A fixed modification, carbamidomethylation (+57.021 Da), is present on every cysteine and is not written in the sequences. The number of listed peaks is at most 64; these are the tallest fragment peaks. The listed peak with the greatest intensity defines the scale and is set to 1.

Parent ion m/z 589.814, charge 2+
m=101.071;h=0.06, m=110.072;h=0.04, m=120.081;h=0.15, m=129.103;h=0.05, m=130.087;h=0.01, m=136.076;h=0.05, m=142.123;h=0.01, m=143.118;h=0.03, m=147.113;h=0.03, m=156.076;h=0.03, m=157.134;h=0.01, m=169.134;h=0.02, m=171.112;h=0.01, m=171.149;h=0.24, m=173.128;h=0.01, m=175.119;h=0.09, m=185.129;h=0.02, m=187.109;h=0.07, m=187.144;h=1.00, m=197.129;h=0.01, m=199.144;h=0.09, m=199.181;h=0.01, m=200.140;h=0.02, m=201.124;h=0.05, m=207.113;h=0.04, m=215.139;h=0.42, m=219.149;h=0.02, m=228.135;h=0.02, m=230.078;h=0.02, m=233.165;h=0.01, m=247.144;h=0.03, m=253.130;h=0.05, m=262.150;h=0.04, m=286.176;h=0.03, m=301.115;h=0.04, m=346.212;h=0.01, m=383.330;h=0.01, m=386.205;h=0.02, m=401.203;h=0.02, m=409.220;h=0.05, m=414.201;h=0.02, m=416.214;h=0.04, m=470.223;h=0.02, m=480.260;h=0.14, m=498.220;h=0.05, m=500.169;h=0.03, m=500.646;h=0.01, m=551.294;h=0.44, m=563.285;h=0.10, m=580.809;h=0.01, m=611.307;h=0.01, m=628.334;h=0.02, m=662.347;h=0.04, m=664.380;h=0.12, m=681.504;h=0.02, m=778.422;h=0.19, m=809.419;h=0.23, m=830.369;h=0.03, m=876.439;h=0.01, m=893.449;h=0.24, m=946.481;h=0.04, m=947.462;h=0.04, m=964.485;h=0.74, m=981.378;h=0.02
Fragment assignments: a2+ (187.144) | y9+ (964.485) | y5+ (551.294) | b2+ (215.139) | y8+ (893.449) | y7+ (778.422) | immonium F (120.081) | y4+ (480.260) | y6+ (664.380) | y1+ (175.119) | b5-NH3+ (498.220) | y3+ (409.220) | y9-NH3+ (947.462) | y2+ (262.150) | int(ADN) (301.115) | y9-H2O+ (946.481) | b3+ (286.176) | int(LA) (185.129) | b4+ (401.203) | int(NI-CO) (200.140) | int(LADN) (414.201) | int(DN) (230.078) | int(NI) (228.135) | b6+ (628.334) | int(LA-CO) (157.134) | b2-H2O+ (197.129) | b6-NH3+ (611.307) | precursor-H2O++ (580.809)
Sequences that fit:
#1 TLADNIAAFSR [confident, 99%]
Chemical formula: C51H83N15O17 | Backbone bonds with an ion: 9 of 10 | Source protein: 2-Hydroxyacid oxidase 1 (HAO1, Q9UJM8) | Residues: 36-46 | Order taken from the database: T1-L2

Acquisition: The sample derives from Homo sapiens. The sample: method: Q Exactive, LC-MS/MS. Fragmentation | HCD.